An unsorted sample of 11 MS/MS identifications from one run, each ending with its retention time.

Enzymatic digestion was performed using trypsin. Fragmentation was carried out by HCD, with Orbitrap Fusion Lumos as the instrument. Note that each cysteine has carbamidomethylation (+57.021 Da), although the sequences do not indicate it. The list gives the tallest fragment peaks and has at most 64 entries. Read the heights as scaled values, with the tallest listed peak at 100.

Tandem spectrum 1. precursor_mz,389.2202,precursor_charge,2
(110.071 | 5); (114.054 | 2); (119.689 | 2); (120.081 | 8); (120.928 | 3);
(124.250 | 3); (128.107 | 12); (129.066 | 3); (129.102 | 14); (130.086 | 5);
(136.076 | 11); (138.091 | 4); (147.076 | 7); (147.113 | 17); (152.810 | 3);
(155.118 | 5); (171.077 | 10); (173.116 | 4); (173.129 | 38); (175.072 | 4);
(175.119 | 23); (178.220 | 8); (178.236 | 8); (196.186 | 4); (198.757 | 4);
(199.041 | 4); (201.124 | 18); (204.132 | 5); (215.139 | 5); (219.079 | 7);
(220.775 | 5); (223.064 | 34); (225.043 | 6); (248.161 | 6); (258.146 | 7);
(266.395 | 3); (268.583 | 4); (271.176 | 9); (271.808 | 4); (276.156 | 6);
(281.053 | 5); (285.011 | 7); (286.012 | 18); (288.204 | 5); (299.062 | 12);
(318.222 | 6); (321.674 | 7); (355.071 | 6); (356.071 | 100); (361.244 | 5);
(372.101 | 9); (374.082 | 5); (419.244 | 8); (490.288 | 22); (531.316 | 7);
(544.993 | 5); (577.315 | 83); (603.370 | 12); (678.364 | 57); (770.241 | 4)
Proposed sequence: VTSAMLR
Confidence: very high, 99%
Alternative assignments: n/a
Assigned peaks:
| m/z | ion |
|---|---|
| 175.119 | y1 |
| 288.204 | y2 |
| 419.244 | y3 |
| 490.288 | y4 |
| 577.315 | y5 |
| 678.364 | y6 |
| 201.124 | b2 |
| 271.176 | y2-NH3 |
| 173.129 | a2 |
Retention time: 32.8 min

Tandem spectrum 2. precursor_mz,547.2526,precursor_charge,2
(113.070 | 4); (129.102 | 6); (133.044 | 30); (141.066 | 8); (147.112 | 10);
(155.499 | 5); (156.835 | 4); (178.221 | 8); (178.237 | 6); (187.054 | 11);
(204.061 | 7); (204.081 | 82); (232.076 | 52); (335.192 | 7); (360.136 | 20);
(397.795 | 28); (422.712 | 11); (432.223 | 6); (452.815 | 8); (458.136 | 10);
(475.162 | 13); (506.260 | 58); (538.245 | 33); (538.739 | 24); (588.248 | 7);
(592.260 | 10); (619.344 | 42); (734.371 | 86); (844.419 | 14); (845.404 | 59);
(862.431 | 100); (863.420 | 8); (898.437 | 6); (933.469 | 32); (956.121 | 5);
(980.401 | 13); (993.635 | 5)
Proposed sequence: CAQDLGNSTK
Confidence: very high, 99%
Alternative assignments: n/a
Assigned peaks:
| m/z | ion |
|---|---|
| 147.112 | y1 |
| 335.192 | y3 |
| 506.260 | y5 |
| 619.344 | y6 |
| 734.371 | y7 |
| 862.431 | y8 |
| 933.469 | y9 |
| 232.076 | b2 |
| 360.136 | b3 |
| 475.162 | b4 |
| 588.248 | b5 |
| 129.102 | y1-H2O |
| 844.419 | y8-H2O |
| 845.404 | y8-NH3 |
| 422.712 | y8-H2O 2+ |
| 458.136 | b4-NH3 |
| 133.044 | a1 |
| 204.081 | a2 |
| 538.245 | p-H2O 2+ |
| 538.739 | p-NH3 2+ |
Retention time: 18.6 min

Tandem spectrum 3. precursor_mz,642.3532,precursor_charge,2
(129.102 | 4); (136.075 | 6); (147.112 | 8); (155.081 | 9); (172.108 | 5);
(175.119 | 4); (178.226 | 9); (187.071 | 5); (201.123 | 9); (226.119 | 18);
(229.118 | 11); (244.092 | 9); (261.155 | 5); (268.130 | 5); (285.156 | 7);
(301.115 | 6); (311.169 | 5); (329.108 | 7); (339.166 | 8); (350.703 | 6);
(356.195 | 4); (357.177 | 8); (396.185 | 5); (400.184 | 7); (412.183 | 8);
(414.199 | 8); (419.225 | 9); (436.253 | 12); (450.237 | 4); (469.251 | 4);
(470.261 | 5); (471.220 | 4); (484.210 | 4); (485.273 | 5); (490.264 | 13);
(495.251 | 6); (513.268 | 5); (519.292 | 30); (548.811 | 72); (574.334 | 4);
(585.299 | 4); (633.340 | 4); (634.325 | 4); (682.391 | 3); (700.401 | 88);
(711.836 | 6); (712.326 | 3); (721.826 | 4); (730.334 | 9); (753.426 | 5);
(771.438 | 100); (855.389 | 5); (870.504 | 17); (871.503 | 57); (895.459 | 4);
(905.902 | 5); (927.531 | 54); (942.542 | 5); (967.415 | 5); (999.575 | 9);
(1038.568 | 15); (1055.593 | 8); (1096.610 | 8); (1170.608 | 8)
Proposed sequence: LDQGVAPLAGTNK
Confidence: very high, 99%
Alternative assignments: n/a
Assigned peaks:
| m/z | ion |
|---|---|
| 147.112 | y1 |
| 261.155 | y2 |
| 419.225 | y4 |
| 490.264 | y5 |
| 700.401 | y7 |
| 350.703 | y7 2+ |
| 771.438 | y8 |
| 870.504 | y9 |
| 927.531 | y10 |
| 1055.593 | y11 |
| 1170.608 | y12 |
| 229.118 | b2 |
| 357.177 | b3 |
| 414.199 | b4 |
| 513.268 | b5 |
| 129.102 | y1-H2O |
| 682.391 | y7-H2O |
| 753.426 | y8-H2O |
| 1038.568 | y11-NH3 |
| 519.292 | y11-H2O 2+ |
| 339.166 | b3-H2O |
| 396.185 | b4-H2O |
| 495.251 | b5-H2O |
| 201.123 | a2 |
| 485.273 | a5 |
| 633.340 | p-H2O 2+ |
| 244.092 | int(DQ) |
| 285.156 | int(QGV) |
| 301.115 | int(DQG) |
| 356.195 | int(QGVA) |
| 400.184 | int(DQGV) |
Retention time: 41.4 min

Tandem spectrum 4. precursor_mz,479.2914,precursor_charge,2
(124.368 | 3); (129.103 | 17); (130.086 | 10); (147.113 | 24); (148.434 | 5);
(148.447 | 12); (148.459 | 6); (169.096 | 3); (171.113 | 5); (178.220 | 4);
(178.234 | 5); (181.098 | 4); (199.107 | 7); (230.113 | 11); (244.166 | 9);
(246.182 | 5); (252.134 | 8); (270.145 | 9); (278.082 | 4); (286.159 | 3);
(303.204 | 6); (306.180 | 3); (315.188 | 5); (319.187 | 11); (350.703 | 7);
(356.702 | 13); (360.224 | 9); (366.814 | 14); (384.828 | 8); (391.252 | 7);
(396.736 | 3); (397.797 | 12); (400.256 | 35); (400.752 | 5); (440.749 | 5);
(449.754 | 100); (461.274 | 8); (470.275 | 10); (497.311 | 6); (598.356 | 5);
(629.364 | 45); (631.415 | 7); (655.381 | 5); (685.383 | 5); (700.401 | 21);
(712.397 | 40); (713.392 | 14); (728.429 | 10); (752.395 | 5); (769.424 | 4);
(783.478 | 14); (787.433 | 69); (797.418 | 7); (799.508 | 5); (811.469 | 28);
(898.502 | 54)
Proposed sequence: KTAPSIGGVK
Confidence: very high, 99%
Alternative assignments: n/a
Assigned peaks:
| m/z | ion |
|---|---|
| 147.113 | y1 |
| 246.182 | y2 |
| 303.204 | y3 |
| 360.224 | y4 |
| 728.429 | y8 |
| 598.356 | b6 |
| 655.381 | b7 |
| 712.397 | b8 |
| 356.702 | b8 2+ |
| 811.469 | b9 |
| 129.103 | y1-H2O |
| 130.086 | y1-NH3 |
| 319.187 | b7-H2O 2+ |
| 783.478 | a9 |
| 252.134 | int(TAP-H2O) |
| 270.145 | int(TAP) |
Retention time: 14.8 min

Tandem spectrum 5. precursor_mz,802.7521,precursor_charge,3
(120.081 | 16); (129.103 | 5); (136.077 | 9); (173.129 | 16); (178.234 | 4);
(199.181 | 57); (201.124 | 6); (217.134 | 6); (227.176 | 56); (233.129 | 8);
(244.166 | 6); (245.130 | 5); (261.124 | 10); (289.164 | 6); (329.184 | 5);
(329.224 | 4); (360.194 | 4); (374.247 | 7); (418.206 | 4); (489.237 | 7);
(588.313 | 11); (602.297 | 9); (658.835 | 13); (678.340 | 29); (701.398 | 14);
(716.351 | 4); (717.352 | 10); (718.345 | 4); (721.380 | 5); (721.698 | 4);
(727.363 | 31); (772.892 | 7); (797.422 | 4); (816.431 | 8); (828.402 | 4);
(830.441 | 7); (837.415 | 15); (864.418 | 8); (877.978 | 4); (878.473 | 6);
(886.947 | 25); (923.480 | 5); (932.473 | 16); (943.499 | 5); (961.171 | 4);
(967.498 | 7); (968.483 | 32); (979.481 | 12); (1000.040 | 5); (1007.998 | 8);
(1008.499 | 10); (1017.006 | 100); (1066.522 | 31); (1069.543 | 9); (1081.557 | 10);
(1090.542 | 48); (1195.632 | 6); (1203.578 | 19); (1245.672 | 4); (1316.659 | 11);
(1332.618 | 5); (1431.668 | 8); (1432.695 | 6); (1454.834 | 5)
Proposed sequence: LIFPYVELDLHSYDLGIENR
Confidence: very high, 99%
Alternative assignments: n/a
Assigned peaks:
| m/z | ion |
|---|---|
| 289.164 | y2 |
| 418.206 | y3 |
| 588.313 | y5 |
| 701.398 | y6 |
| 816.431 | y7 |
| 979.481 | y8 |
| 1066.522 | y9 |
| 1203.578 | y10 |
| 602.297 | y10 2+ |
| 1316.659 | y11 |
| 658.835 | y11 2+ |
| 716.351 | y12 2+ |
| 772.892 | y13 2+ |
| 837.415 | y14 2+ |
| 886.947 | y15 2+ |
| 968.483 | y16 2+ |
| 1017.006 | y17 2+ |
| 678.340 | y17 3+ |
| 1090.542 | y18 2+ |
| 727.363 | y18 3+ |
| 227.176 | b2 |
| 374.247 | b3 |
| 828.402 | y14-H2O 2+ |
| 1007.998 | y17-H2O 2+ |
| 1008.499 | y17-NH3 2+ |
| 199.181 | a2 |
| 217.134 | int(FP-CO) |
| 233.129 | int(PY-CO) |
| 245.130 | int(FP) |
| 261.124 | int(PY) |
| 360.194 | int(PYV) |
| 489.237 | int(PYVE) |
| 717.352 | int(PYVELD) |
| 120.081 | imm F |
| 136.077 | imm Y |
Retention time: 92.6 min

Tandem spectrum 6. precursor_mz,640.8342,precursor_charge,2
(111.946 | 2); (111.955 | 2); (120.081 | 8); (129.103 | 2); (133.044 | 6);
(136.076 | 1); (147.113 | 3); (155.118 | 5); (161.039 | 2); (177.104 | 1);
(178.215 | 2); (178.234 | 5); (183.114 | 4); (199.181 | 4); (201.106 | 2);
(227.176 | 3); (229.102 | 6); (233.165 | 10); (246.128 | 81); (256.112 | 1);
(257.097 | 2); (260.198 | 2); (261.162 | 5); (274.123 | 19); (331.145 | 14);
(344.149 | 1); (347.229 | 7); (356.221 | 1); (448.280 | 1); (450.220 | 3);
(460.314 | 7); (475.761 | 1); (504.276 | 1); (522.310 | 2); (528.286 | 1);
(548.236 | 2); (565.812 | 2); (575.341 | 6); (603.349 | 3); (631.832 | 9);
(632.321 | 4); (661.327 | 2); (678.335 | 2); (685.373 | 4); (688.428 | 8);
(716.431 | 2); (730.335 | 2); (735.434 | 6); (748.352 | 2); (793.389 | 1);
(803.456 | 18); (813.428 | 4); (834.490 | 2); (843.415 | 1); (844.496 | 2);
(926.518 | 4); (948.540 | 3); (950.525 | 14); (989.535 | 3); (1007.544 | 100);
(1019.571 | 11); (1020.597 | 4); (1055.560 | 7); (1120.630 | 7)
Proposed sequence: CLGFDLDLSLK
Confidence: very high, 99%
Alternative assignments: n/a
Assigned peaks:
| m/z | ion |
|---|---|
| 147.113 | y1 |
| 260.198 | y2 |
| 347.229 | y3 |
| 460.314 | y4 |
| 575.341 | y5 |
| 688.428 | y6 |
| 803.456 | y7 |
| 950.525 | y8 |
| 475.761 | y8 2+ |
| 1007.544 | y9 |
| 504.276 | y9 2+ |
| 1120.630 | y10 |
| 274.123 | b2 |
| 331.145 | b3 |
| 129.103 | y1-H2O |
| 989.535 | y9-H2O |
| 256.112 | b2-H2O |
| 133.044 | a1 |
| 246.128 | a2 |
| 631.832 | p-H2O 2+ |
| 632.321 | p-NH3 2+ |
| 344.149 | int(DLD) |
| 120.081 | imm F |
Further peaks fit a co-eluting peptide: LLELQYFISR, 2+, precursor 641.37. Ions: b2 227.176, b3 356.221, y5 685.373, y6 813.428, y7 926.518, y8 1055.560
Retention time: 87.0 min

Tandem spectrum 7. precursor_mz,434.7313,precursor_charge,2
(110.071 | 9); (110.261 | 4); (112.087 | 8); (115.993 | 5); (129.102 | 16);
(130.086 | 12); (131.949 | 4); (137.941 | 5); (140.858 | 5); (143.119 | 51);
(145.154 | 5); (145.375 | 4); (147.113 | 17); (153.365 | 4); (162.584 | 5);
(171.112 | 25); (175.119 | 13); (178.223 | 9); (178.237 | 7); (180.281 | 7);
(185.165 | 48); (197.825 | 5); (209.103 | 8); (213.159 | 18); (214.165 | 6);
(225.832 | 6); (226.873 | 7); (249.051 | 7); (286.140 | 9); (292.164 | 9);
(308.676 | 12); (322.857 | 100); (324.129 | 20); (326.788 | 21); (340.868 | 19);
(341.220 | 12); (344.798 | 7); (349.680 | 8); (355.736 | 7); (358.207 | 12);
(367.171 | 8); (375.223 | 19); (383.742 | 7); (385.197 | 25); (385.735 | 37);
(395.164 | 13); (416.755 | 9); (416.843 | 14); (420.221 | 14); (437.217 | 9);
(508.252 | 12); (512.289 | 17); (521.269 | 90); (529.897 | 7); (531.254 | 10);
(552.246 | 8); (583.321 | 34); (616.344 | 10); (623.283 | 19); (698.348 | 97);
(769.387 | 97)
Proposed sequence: VADAHLDK
Confidence: very high, 99%
Alternative assignments: n/a
Assigned peaks:
| m/z | ion |
|---|---|
| 147.113 | y1 |
| 375.223 | y3 |
| 512.289 | y4 |
| 583.321 | y5 |
| 292.164 | y5 2+ |
| 698.348 | y6 |
| 349.680 | y6 2+ |
| 769.387 | y7 |
| 385.197 | y7 2+ |
| 171.112 | b2 |
| 286.140 | b3 |
| 129.102 | y1-H2O |
| 130.086 | y1-NH3 |
| 143.119 | a2 |
| 324.129 | int(DAH) |
| 437.217 | int(DAHL) |
| 110.071 | imm H |
Retention time: 18.7 min

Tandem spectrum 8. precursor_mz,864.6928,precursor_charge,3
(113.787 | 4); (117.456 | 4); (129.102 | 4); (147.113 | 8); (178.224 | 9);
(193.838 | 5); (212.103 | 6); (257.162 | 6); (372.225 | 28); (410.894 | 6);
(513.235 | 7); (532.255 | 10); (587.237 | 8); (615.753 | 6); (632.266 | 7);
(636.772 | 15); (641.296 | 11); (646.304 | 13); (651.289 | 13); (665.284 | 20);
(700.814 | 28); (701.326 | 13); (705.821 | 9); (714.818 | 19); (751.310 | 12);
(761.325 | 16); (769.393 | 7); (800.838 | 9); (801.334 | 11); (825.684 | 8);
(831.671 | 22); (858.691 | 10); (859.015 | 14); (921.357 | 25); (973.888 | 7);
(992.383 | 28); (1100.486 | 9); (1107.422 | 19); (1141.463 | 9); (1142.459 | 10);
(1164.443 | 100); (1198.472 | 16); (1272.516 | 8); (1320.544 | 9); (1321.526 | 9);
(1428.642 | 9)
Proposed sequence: VPNSDQKDTDGDGVGDACDNCPQK
Confidence: very high, 99%
Alternative assignments: n/a
Assigned peaks:
| m/z | ion |
|---|---|
| 147.113 | y1 |
| 372.225 | y3 |
| 532.255 | y4 |
| 646.304 | y5 |
| 761.325 | y6 |
| 921.357 | y7 |
| 992.383 | y8 |
| 1107.422 | y9 |
| 1164.443 | y10 |
| 632.266 | y11 2+ |
| 1320.544 | y12 |
| 1141.463 | y21 2+ |
| 1198.472 | y22 2+ |
| 831.671 | y23 3+ |
| 513.235 | b5 |
| 641.296 | b6 |
| 769.393 | b7 |
| 1100.486 | b10 |
| 636.772 | b12 2+ |
| 665.284 | b13 2+ |
| 1428.642 | b14 |
| 714.818 | b14 2+ |
| 800.838 | b16 2+ |
| 973.888 | b19 2+ |
| 129.102 | y1-H2O |
| 257.162 | y2-H2O |
| 705.821 | b14-H2O 2+ |
| 858.691 | p-H2O 3+ |
| 859.015 | p-NH3 3+ |
| 212.103 | int(PN) |
| 801.334 | b16 2+ iso1 |
Retention time: 26.0 min

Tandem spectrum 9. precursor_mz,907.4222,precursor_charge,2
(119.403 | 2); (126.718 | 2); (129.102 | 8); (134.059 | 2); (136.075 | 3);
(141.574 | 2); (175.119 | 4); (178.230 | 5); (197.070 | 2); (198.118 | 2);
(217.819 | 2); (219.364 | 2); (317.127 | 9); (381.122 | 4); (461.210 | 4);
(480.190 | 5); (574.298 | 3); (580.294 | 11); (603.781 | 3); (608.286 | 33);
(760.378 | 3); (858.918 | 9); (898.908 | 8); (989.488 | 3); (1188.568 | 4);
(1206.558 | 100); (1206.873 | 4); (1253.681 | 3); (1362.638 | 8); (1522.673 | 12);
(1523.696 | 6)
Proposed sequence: KYCGVPGEYWLGNDR
Confidence: very high, 99%
Alternative assignments: n/a
Assigned peaks:
| m/z | ion |
|---|---|
| 175.119 | y1 |
| 461.210 | y4 |
| 574.298 | y5 |
| 760.378 | y6 |
| 1206.558 | y10 |
| 603.781 | y10 2+ |
| 1362.638 | y12 |
| 1522.673 | y13 |
| 608.286 | b5 |
| 580.294 | a5 |
| 898.908 | p-NH3 2+ |
| 317.127 | int(CGV) |
| 381.122 | int(YCG) |
| 480.190 | int(YCGV) |
| 136.075 | imm Y |
Retention time: 61.8 min

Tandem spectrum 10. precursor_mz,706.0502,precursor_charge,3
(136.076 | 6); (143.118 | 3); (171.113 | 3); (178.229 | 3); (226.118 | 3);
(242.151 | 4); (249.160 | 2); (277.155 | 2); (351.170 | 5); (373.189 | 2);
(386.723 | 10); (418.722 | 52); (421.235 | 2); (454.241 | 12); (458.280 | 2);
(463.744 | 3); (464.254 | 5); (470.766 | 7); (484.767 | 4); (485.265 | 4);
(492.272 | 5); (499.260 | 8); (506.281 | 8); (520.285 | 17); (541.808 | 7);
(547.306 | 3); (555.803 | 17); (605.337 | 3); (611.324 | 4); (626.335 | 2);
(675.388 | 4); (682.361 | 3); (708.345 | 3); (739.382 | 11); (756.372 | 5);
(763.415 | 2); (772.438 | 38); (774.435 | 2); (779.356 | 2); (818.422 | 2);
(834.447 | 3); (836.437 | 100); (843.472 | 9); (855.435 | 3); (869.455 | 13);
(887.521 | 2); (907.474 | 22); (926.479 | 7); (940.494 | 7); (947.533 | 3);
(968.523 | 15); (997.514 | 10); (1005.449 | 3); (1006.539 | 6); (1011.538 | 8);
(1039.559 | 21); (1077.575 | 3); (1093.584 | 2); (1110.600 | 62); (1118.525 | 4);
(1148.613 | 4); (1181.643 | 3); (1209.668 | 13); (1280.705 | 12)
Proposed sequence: LYLDHNLVAAVAPGAFLGM(+15.99)K
Confidence: very high, 99%
Alternative assignments: n/a
Assigned peaks:
| m/z | ion |
|---|---|
| 351.170 | y3 |
| 464.254 | y4 |
| 611.324 | y5 |
| 682.361 | y6 |
| 739.382 | y7 |
| 836.437 | y8 |
| 418.722 | y8 2+ |
| 907.474 | y9 |
| 454.241 | y9 2+ |
| 1006.539 | y10 |
| 1077.575 | y11 |
| 1148.613 | y12 |
| 277.155 | b2 |
| 756.372 | b6 |
| 869.455 | b7 |
| 968.523 | b8 |
| 484.767 | b8 2+ |
| 1039.559 | b9 |
| 520.285 | b9 2+ |
| 1110.600 | b10 |
| 555.803 | b10 2+ |
| 1209.668 | b11 |
| 605.337 | b11 2+ |
| 1280.705 | b12 |
| 675.388 | y7-CH4SO |
| 772.438 | y8-CH4SO |
| 386.723 | y8-CH4SO 2+ |
| 843.472 | y9-CH4SO |
| 855.435 | y17-NH3 2+ |
| 249.160 | a2 |
| 143.118 | int(VA-CO) |
| 171.113 | int(VA) |
| 226.118 | int(APG) |
| 242.151 | int(VAA) |
| 373.189 | int(PGAF) |
| 136.076 | imm Y |
| 485.265 | b8 2+ iso1 |
Retention time: 85.7 min

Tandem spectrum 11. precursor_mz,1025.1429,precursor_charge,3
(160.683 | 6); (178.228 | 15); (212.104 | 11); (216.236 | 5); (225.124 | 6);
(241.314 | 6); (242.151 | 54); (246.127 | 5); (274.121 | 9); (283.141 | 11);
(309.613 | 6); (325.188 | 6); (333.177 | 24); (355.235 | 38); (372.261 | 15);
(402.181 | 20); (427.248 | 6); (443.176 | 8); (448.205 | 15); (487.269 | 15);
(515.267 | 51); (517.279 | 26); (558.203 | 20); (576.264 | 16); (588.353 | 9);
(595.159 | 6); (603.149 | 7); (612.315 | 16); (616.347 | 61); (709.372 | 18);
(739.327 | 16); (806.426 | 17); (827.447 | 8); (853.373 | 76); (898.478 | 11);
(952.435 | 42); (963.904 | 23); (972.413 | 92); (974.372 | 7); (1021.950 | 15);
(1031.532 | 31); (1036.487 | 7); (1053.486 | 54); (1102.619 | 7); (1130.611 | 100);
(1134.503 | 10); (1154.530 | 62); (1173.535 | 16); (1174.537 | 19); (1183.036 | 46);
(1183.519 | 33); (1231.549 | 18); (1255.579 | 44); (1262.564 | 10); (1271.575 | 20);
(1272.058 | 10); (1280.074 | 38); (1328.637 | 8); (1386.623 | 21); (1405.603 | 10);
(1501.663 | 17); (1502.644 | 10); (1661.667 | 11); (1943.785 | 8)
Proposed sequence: IQLCPPPPQVPNACDMTTTVNYQDGEK
Confidence: very high, 99%
Alternative assignments: n/a
Assigned peaks:
| m/z | ion |
|---|---|
| 333.177 | y3 |
| 448.205 | y4 |
| 576.264 | y5 |
| 739.327 | y6 |
| 853.373 | y7 |
| 952.435 | y8 |
| 1053.486 | y9 |
| 1154.530 | y10 |
| 1255.579 | y11 |
| 1386.623 | y12 |
| 1501.663 | y13 |
| 1661.667 | y14 |
| 1943.785 | y17 |
| 972.413 | y17 2+ |
| 1021.950 | y18 2+ |
| 1134.503 | y20 2+ |
| 1183.036 | y21 2+ |
| 1231.549 | y22 2+ |
| 1280.074 | y23 2+ |
| 242.151 | b2 |
| 355.235 | b3 |
| 515.267 | b4 |
| 612.315 | b5 |
| 709.372 | b6 |
| 806.426 | b7 |
| 1031.532 | b9 |
| 1130.611 | b10 |
| 963.904 | y17-NH3 2+ |
| 1271.575 | y23-NH3 2+ |
| 225.124 | b2-NH3 |
| 487.269 | a4 |
| 212.104 | int(PN) |
| 246.127 | int(LC-CO) |
| 274.121 | int(LC) |
| 283.141 | int(PNA) |
| 325.188 | int(PQV) |
| 402.181 | int(QLC) |
| 517.279 | int(PPPPQ) |
| 558.203 | int(PNACD) |
| 616.347 | int(PPPPQV) |
Retention time: 70.5 min